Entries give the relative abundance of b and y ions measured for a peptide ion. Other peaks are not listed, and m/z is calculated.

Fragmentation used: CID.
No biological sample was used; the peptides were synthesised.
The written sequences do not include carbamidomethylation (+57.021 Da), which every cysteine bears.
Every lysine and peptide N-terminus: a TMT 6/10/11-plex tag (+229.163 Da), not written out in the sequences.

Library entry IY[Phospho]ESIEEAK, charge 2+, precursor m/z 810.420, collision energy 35
343.254	7	b1
376.276	35	y1
409.745	1	y5²⁺
447.313	21	y2
517.782	1	y7²⁺
576.355	14	y3
586.284	5	b2
639.297	4	y8²⁺
705.398	17	y4
715.327	100	b3
802.359	22	b4
818.482	4	y5
905.514	14	y6
915.443	6	b5
1034.557	6	y7
1044.485	17	b6
1173.528	20	b7
1244.565	16	b8
1277.586	8	y8

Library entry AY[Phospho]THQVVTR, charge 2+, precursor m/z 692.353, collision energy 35
237.655	3	y4²⁺
276.167	17	y2
301.207	17	b1
301.685	5	y5²⁺
370.214	1	y6²⁺
375.235	35	y3
391.675	8	b4²⁺
420.738	7	y7²⁺
455.705	44	b5²⁺
474.303	57	y4
505.239	54	b6²⁺
542.253	9	y8²⁺
544.237	17	b2
554.773	62	b7²⁺
602.362	35	y5
605.297	49	b8²⁺
645.285	100	b3
739.421	29	y6
782.344	32	b4
840.469	16	y7
910.402	51	b5
1009.471	45	b6
1083.498	20	y8
1108.539	31	b7
1209.587	29	b8

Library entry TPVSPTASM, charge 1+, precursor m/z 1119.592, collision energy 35
331.218	14	b1
506.228	36	y5
527.339	41	b3
593.260	21	y6
614.371	84	b4
711.424	6	b5
789.381	100	y8
812.472	34	b6
883.509	72	b7
970.541	71	b8

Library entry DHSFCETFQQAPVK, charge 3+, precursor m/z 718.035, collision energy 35
286.702	2	y3²⁺
345.197	9	b1
376.276	9	y1
438.697	2	b5²⁺
475.344	2	y2
503.219	1	b6²⁺
553.742	2	b7²⁺
569.288	3	b3
572.397	54	y3
574.337	2	y8²⁺
627.277	2	b8²⁺
638.859	10	y9²⁺
643.434	15	y4
691.306	19	b9²⁺
755.335	39	b10²⁺
771.493	6	y5
790.854	100	b11²⁺
792.408	19	y11²⁺
839.380	2	b12²⁺
876.387	3	b5
888.914	8	b13²⁺
899.551	3	y6
904.454	9	y13²⁺
1005.430	1	b6
1106.477	1	b7
1253.546	2	b8
1276.710	1	y9

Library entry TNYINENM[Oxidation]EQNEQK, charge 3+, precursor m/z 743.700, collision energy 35
317.192	5	y3²⁺
374.214	5	y4²⁺
376.276	77	y1
438.243	7	y5²⁺
502.764	9	y6²⁺
504.334	100	y2
576.282	34	y7²⁺
608.324	20	b3
633.377	98	y3
697.825	20	y9²⁺
721.408	89	b4
747.420	7	y4
754.846	9	y10²⁺
811.388	16	y11²⁺
835.451	30	b5
875.478	34	y5
949.941	2	y13²⁺
964.494	27	b6
1004.521	30	y6
1078.537	11	b7
1151.556	5	y7
1225.572	7	b8
1265.599	7	y8
1354.615	7	b9

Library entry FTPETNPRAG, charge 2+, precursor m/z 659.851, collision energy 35
303.178	2	y3
308.164	5	y6²⁺
377.239	43	b1
400.230	23	y4
421.212	2	y8²⁺
471.736	6	y9²⁺
478.286	58	b2
514.273	8	y5
575.339	4	b3
586.817	96	b8²⁺
615.321	91	y6
622.335	49	b9²⁺
704.382	62	b4
744.363	4	y7
805.429	13	b5
841.416	100	y8
919.472	66	b6
942.464	50	y9
1016.525	3	b7

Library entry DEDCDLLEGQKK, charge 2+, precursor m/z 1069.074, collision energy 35
345.197	7	b1
376.276	8	y1
474.240	7	b2
580.874	3	y6²⁺
589.267	49	b3
637.416	24	y7²⁺
694.929	2	y8²⁺
733.534	15	y2
749.297	5	b4
774.945	50	y9²⁺
832.458	11	y10²⁺
861.592	5	y3
864.324	100	b5
881.440	9	b11²⁺
896.979	53	y11²⁺
918.614	82	y4
977.408	24	b6
1047.656	22	y5
1090.492	18	b7
1160.740	18	y6
1219.535	43	b8
1273.824	77	y7
1276.557	6	b9
1388.851	6	y8
1404.615	8	b10
1548.882	29	y9
1663.909	6	y10
1761.873	6	b11
1792.952	7	y11

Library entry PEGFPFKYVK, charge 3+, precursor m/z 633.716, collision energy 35
188.642	3	y1²⁺
376.276	60	y1
456.266	44	b2
475.344	27	y2
498.336	12	y4²⁺
513.287	22	b3
571.871	21	y5²⁺
620.397	100	y6²⁺
638.407	11	y3
660.355	26	b4
693.931	11	y7²⁺
712.903	38	b8²⁺
722.442	82	y8²⁺
757.408	3	b5
762.437	45	b9²⁺
786.963	12	y9²⁺
904.477	4	b6
995.665	3	y4
1142.734	2	y5
1239.786	5	y6

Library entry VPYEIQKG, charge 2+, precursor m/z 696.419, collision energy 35
329.239	38	b1
433.297	5	y2
532.303	8	y7²⁺
561.356	7	y3
589.355	2	b3
658.903	11	b7²⁺
674.440	11	y4
718.397	6	b4
803.482	4	y5
831.481	3	b5
959.540	2	b6
966.546	2	y6
1063.599	100	y7

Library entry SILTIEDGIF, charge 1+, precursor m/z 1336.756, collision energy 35
430.286	4	b2
543.370	9	b3
644.418	13	b4
757.502	14	b5
886.545	20	b6
1001.572	69	b7
1058.593	55	b8
1171.677	100	b9

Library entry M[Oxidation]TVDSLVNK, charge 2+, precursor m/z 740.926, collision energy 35
376.276	11	y1
377.206	7	b1
478.253	4	b2
490.319	24	y2
577.322	8	b3
589.387	18	y3
692.349	46	b4
702.471	8	y4
779.381	5	b5
789.503	100	y5
892.465	8	b6
904.530	25	y6
991.533	11	b7
1003.599	12	y7
1104.646	21	y8
1105.576	13	b8

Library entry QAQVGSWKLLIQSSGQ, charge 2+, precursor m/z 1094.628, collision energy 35
358.229	6	b1
378.162	3	y4
429.266	6	b2
506.221	6	y5
557.324	24	b3
619.305	8	y6
656.393	16	b4
672.395	20	b8²⁺
713.414	10	b5
728.937	33	b9²⁺
732.389	4	y7
738.425	2	y11²⁺
766.935	2	y12²⁺
785.479	100	b10²⁺
800.446	11	b6
816.470	4	y13²⁺
842.022	89	b11²⁺
845.473	4	y8
880.499	7	y14²⁺
906.051	100	b12²⁺
916.017	5	y15²⁺
949.567	27	b13²⁺
986.526	18	b7
993.083	50	b14²⁺
1021.594	27	b15²⁺
1202.731	10	y9
1343.784	21	b8
1388.810	7	y10
1456.868	17	b9
1475.842	5	y11
1532.863	15	y12
1569.952	25	b10
1631.932	8	y13
1683.036	33	b11
1759.990	7	y14
1811.094	2	b12
1831.027	10	y15

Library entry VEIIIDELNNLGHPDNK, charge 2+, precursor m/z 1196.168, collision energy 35
376.276	4	y1
458.281	19	b2
490.319	45	y2
571.365	25	b3
605.346	5	y3
684.449	32	b4
702.398	100	y4
797.533	20	b5
839.457	12	y5
845.472	1	b13²⁺
896.479	39	y6
912.560	68	b6
951.512	3	b15²⁺
967.531	2	y15²⁺
1008.534	4	b16²⁺
1009.563	16	y7
1032.052	3	y16²⁺
1041.603	27	b7
1123.606	14	y8
1154.687	20	b8
1237.649	18	y9
1268.730	15	b9
1350.733	16	y10
1382.773	16	b10
1479.775	43	y11
1495.857	34	b11
1552.878	20	b12
1594.802	22	y12
1689.937	65	b13
1707.886	14	y13
1786.990	2	b14
1820.970	8	y14
1902.017	28	b15
1934.054	4	y15